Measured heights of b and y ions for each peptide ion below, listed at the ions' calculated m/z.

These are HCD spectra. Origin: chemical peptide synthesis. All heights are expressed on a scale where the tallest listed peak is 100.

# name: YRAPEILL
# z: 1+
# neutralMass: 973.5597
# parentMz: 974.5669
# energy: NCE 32
M/Z | Relative intensity | assignment
320.172 | 93.3 | b2
391.209 | 75.3 | b3
584.365 | 59.6 | y5
617.304 | 100.0 | b5
655.403 | 23.6 | y6
730.388 | 29.2 | b6
811.504 | 7.9 | y7
843.472 | 57.3 | b7

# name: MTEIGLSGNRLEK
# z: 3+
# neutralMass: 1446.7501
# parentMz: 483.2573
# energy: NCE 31
M/Z | Relative intensity | assignment
147.113 | 19.0 | y1
233.095 | 29.0 | b2
276.155 | 7.0 | y2
358.706 | 4.0 | y6 2+
362.138 | 11.0 | b3
389.239 | 4.0 | y3
402.222 | 25.0 | y7 2+
458.764 | 16.0 | y8 2+
487.275 | 100.0 | y9 2+
543.817 | 96.0 | y10 2+
545.341 | 2.0 | y4
608.338 | 75.0 | y11 2+
658.862 | 100.0 | y12 2+
716.405 | 29.0 | y6
803.437 | 74.0 | y7
916.521 | 12.0 | y8
973.543 | 57.0 | y9
1086.627 | 12.0 | y10

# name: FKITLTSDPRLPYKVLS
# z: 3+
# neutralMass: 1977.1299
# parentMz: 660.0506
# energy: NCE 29
M/Z | Relative intensity | assignment
219.134 | 10.0 | y2
276.171 | 22.0 | b2
318.202 | 1.0 | y3
389.255 | 11.0 | b3
490.302 | 3.0 | b4
536.829 | 100.0 | y9 2+
603.386 | 4.0 | b5
636.869 | 1.0 | b11 2+
688.383 | 3.0 | y12 2+
704.434 | 2.0 | b6
744.925 | 3.0 | y13 2+
766.927 | 1.0 | b13 2+
795.448 | 9.0 | y14 2+
830.975 | 3.0 | b14 2+
851.991 | 11.0 | y15 2+
880.509 | 2.0 | b15 2+
906.493 | 21.0 | b8
1072.651 | 3.0 | y9

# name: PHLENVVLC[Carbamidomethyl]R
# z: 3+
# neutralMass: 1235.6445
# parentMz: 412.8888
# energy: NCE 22
M/Z | Relative intensity | assignment
175.119 | 3.0 | y1
224.620 | 5.0 | y3 2+
235.119 | 4.0 | b2
274.155 | 7.0 | y4 2+
296.148 | 5.0 | b5 2+
335.150 | 13.0 | y2
345.682 | 6.0 | b6 2+
348.203 | 2.0 | b3
448.234 | 100.0 | y3
477.246 | 4.0 | b4
547.302 | 46.0 | y4
591.289 | 41.0 | b5
646.370 | 1.0 | y5
690.357 | 46.0 | b6
789.425 | 3.0 | b7

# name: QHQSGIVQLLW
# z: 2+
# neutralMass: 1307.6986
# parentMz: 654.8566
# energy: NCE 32
M/Z | Relative intensity | assignment
205.097 | 85.0 | y1
266.125 | 12.0 | b2
318.181 | 57.0 | y2
326.164 | 8.0 | b6 2+
375.698 | 33.0 | b7 2+
394.183 | 11.0 | b3
439.728 | 57.0 | b8 2+
481.215 | 3.0 | b4
496.270 | 14.0 | b9 2+
538.237 | 12.0 | b5
651.321 | 79.0 | b6
750.389 | 72.0 | b7
878.448 | 100.0 | b8
991.532 | 54.0 | b9
1104.616 | 15.0 | b10